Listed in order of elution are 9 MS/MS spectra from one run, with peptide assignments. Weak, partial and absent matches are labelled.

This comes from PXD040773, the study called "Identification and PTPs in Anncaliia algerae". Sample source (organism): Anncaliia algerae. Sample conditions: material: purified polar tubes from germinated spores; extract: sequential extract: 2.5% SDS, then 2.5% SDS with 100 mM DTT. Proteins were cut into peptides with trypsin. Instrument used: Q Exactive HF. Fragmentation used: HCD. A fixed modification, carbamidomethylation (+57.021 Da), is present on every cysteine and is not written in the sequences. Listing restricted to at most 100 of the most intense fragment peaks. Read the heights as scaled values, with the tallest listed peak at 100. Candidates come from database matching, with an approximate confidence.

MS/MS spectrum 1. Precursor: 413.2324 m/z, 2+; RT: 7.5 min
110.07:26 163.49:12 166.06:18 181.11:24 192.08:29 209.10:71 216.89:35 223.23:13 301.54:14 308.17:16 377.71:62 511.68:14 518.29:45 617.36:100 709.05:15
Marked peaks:
- 518.29: y4
- 617.36: y5 +V
- 377.71: y6++ +H
- 209.10: b2 +AH
- 308.17: b3 +V
- 181.11: a2
- 110.07: imm H
Best candidate: AHVETLR - 0.70

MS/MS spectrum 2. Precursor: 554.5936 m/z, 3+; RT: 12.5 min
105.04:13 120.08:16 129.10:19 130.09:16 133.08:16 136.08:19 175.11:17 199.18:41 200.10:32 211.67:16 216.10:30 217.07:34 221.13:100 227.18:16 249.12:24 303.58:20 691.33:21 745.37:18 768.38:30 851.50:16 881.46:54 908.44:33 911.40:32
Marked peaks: no ion series assigned
Best candidate: unknown

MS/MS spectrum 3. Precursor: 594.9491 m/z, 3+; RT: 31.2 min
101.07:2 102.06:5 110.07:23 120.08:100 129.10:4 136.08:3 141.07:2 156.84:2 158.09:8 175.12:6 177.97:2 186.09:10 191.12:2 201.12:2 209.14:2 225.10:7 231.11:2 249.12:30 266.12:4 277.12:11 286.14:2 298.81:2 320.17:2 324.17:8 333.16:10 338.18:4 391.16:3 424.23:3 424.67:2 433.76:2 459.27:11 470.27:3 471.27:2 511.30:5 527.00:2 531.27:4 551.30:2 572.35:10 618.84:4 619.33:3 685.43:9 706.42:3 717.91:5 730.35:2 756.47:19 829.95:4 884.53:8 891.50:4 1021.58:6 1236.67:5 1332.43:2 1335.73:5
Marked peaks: no ion series assigned
Best candidate: none found

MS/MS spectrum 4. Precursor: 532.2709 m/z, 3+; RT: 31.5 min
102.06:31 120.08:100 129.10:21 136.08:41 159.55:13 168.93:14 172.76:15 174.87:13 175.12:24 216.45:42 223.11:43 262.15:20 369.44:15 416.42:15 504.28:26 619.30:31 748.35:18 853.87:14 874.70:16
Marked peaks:
- 175.12: y1 +R
- 262.15: y2 +S
- 504.28: y4 +EL
- 619.30: y5 +D
- 748.35: y6 +E
- 102.06: imm E
- 120.08: imm F
Best candidate: KLSLEEFEDELSR - 0.90
Mods: none; Residues whose order the peaks leave open: K1-F7, E10-L11

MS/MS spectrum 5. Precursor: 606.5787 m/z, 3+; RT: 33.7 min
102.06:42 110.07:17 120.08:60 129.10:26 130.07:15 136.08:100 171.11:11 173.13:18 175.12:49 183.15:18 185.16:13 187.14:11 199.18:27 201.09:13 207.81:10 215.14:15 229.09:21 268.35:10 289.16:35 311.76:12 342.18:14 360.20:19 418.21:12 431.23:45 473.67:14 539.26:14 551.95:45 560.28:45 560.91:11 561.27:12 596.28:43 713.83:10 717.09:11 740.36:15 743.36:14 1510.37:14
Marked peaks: no ion series assigned
Best candidate: no peptide assigned

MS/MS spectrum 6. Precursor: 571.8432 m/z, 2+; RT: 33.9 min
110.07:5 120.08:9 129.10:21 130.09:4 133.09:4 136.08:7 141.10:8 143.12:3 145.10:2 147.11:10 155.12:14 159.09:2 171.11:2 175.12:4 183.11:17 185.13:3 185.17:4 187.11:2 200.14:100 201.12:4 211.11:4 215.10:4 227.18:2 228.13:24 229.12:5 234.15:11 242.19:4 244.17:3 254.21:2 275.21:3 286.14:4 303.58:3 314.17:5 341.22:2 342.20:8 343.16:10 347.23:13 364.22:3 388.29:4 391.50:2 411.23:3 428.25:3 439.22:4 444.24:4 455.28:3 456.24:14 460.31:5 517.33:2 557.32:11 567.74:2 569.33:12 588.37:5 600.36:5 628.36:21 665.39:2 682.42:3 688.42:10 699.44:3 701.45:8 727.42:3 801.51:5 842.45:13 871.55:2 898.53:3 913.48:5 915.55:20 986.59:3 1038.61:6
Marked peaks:
- 147.11: y1 +K
- 234.15: y2 +S
- 347.23: y3 +L
- 460.31: y4 +L
- 688.42: y6 +DL
- 801.51: y7 +I
- 915.55: y8 +N
- 228.13: b2 +NI
- 129.10: y1-H2O
- 130.09: y1-NH3
- 898.53: y8-NH3
- 211.11: b2-NH3
- 200.14: a2
- 341.22: int(INI)
- 342.20: int(IDL)
- 343.16: int(NID)
- 455.28: int(IDLL)
- 456.24: int(INID)
Best candidate: NINIDLLLSK - 0.98
Mods: none; Residues whose order the peaks leave open: N1-I2, D5-L6

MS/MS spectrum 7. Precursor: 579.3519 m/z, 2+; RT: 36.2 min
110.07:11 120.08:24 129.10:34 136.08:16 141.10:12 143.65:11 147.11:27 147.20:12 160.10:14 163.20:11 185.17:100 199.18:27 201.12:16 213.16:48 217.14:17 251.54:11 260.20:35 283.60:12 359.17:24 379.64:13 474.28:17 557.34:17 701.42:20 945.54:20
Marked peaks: no ion series assigned
Best candidate: not identified

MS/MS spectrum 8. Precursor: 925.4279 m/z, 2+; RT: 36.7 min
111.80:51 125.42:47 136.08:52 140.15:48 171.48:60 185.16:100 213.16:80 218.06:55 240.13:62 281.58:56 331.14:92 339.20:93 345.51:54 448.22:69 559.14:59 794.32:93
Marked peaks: no ion series assigned
Best candidate: no peptide assigned

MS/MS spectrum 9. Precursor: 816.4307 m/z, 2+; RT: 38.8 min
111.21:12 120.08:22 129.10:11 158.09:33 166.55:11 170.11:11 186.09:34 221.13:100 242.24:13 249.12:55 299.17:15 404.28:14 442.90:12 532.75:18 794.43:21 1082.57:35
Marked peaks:
- 1082.57: y10
- 249.12: b2 +TF
- 129.10: y1-H2O
- 221.13: a2
- 120.08: imm F
Best candidate: TFTSLSTDAFSTLLK - 0.60